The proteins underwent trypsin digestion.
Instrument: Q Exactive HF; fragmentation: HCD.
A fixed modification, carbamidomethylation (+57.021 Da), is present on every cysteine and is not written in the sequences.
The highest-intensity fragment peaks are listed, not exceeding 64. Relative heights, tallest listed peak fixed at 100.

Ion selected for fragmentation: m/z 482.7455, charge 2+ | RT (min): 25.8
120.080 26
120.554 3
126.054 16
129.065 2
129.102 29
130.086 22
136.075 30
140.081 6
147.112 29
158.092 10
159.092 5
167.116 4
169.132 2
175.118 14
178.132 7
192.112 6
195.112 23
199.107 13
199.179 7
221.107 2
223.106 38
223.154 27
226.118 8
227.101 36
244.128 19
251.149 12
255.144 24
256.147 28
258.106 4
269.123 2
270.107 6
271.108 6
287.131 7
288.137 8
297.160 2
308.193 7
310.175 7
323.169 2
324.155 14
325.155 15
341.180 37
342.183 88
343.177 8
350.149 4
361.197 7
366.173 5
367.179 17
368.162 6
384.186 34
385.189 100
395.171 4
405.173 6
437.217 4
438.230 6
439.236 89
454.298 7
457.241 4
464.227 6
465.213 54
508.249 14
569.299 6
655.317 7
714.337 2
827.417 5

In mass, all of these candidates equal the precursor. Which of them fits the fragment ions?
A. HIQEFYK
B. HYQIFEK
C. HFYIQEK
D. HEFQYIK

A

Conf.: 99%
Peak annotations: {"imm F": 120.080, "y1-H2O": 129.102, "y1-NH3": 130.086, "imm Y": 136.075, "y1": 147.112, "a2": 223.154, "b2": 251.149, "y2": 310.175, "b3-H2O": 361.197, "y3": 457.241, "b4": 508.249, "b5": 655.317, "y5": 714.337, "y6": 827.417}